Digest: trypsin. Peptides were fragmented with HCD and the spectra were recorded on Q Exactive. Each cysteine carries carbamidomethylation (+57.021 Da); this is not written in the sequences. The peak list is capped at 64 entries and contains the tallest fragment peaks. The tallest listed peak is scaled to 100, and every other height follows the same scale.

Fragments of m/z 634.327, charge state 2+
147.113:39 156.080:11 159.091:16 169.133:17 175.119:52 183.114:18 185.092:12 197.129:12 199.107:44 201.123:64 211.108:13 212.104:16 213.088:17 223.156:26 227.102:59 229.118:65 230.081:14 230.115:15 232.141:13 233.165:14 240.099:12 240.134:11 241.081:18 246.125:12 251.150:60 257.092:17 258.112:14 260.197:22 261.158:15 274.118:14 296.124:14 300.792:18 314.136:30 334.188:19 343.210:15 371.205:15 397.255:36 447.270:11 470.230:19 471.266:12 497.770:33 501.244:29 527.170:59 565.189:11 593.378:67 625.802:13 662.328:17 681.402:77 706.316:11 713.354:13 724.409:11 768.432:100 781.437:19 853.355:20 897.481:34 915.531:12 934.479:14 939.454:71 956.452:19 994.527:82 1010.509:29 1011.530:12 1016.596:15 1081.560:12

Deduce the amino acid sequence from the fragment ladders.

A precursor at m/z 634.327 with charge 2+ means a neutral mass of 1266.639 Da.

y ladder, read from the C-terminal end, beginning with water plus a proton (19.018):
y1 175.119: +156.101 = R
y3 343.210: +168.091 = possibly A + P (order not shown)
y4 471.266: +128.056 = Q
y6 681.402: +210.136 = possibly L/I + P (order not shown)
y7 768.432: +87.030 = S
y8 897.481: +129.049 = E
y9 994.527: +97.046 = P
y10 1081.560: +87.033 = S
Subtracting the last y ion from MH+: 186.09 = W

Reading, N- to C-terminus: WSPES<210.136>Q<168.091>R (unresolved stretches are given as masses).

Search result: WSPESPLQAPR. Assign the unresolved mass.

- PL: calculated 210.137, observed 210.136
- AP: calculated 168.090, observed 168.091
Peptide mass: 1266.636 Da (calculated).

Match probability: 0.99
Ions assigned:
m/z 159.09: immonium W
m/z 175.12: y1
m/z 246.13: a2
m/z 274.12: b2
m/z 296.12: int. SPE-H2O
m/z 314.14: int. SPE
m/z 343.21: y3
m/z 471.27: y4
m/z 497.77: y9++
m/z 625.80: precursor-NH3++
m/z 681.40: y6
m/z 768.43: y7
m/z 897.48: y8
m/z 994.53: y9
m/z 1081.56: y10